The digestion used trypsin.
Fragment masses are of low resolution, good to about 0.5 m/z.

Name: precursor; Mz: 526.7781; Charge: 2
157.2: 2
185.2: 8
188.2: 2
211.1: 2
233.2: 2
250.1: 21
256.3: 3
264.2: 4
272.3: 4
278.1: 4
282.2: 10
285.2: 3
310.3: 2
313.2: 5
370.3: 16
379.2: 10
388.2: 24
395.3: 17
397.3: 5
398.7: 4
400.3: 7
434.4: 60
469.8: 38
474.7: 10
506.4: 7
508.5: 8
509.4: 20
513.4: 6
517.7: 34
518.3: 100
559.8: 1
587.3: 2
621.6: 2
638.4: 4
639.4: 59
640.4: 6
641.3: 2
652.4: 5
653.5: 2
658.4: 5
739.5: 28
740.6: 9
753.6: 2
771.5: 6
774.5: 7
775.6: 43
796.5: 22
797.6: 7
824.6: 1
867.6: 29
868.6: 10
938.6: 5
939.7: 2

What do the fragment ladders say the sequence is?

The neutral mass calculated from the precursor m/z 526.7781 and charge 2+ is 1051.542 Da.

y-ion ladder, read starting at the C-terminus, from H2O plus a proton (19.018):
y(n) 185.2: +166.2 = an unread stretch
y(n) 282.2: +97.0 = P
y(n) 395.3: +113.1 = L/I
y(n) 639.4: +244.1 = maybe D + E, or F + P, or L/I + M, or M(+15.99) + P; order not shown
y(n) 775.6: +136.2 = an unread stretch
y(n) 938.6: +163.0 = Y
Step from the last y ion to MH+: 113.9 = N

For the b series, read from the N-terminus and start from a proton (1.007):
b2 278.1: +277.1 = maybe N + Y; order not shown
b(n) 658.4: +380.3 = an unread stretch
b(n) 771.5: +113.1 = L/I
Last b -> MH+ - H2O (whole peptide): 263.0 = an unread stretch

Partial sequence: NY<gap 136.2><gap 244.1>LP<gap 166.2>. Each L may be isoleucine.

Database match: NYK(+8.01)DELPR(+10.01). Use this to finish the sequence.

K(+8.01) accounts for the 136.2 gap (calc. 136.109).
DE accounts for the 244.1 gap (calc. 244.070).
R(+10.01) accounts for the 166.2 gap (calc. 166.109).
Calculated mass 1051.542 Da; observed 1051.542 Da.

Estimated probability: 99%
Peak labels: 185.2 -> y1+, 250.1 -> a2+, 264.2 -> y2-H2O+, 278.1 -> b2+, 282.2 -> y2+, 388.2 -> y6++, 395.3 -> y3+, 397.3 -> b3-NH3+, 469.8 -> y7++, 506.4 -> y4-H2O+, 517.7 -> precursor-H2O++, 639.4 -> y5+, 658.4 -> b5+, 771.5 -> b6+, 775.6 -> y6+, 938.6 -> y7+, 939.7 -> y7+ isotope